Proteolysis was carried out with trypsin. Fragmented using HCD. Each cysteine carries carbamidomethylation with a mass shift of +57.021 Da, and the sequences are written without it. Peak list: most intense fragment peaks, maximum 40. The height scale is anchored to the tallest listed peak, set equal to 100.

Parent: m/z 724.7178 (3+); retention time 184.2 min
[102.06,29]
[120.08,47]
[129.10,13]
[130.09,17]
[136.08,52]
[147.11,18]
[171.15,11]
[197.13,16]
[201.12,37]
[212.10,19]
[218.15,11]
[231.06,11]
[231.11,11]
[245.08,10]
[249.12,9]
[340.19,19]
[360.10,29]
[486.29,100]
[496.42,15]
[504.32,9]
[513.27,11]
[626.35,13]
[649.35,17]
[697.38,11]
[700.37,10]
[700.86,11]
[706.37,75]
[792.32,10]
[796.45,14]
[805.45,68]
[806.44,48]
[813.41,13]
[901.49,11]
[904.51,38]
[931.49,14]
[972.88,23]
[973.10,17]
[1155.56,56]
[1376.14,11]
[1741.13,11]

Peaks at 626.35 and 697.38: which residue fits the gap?
Gap: 71.03 | Match: alanine (A) | Residue mass: 71.04

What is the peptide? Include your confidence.
VGDQILAVDDEIVVGYPIEK
Reliability: confident

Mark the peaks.
- 486.29: y4
- 706.37: y6
- 805.45: y7
- 1155.56: b11
- 136.08: imm Y
- 904.51: y8
- 102.06: imm E
- 360.10: DDE internal
- 340.19: PIE internal
- 147.11: y1
- 130.09: y1-NH3
- 649.35: y5
- 796.45: b8
- 626.35: b6
- 129.10: a2
- 513.27: b5
- 231.06: DD internal
- 697.38: b7
- 245.08: DE internal

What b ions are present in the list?
b5, b6, b7, b8 and b11.

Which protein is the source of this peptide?
Multiple PDZ domain protein (MPDZ, O75970), residues 1525 to 1544.

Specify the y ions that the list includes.
y1, y4, y5, y6, y7 and y8.

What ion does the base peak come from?
Peak m/z 486.29 -> y4: the last 4 residues (PIEK), charge 1+.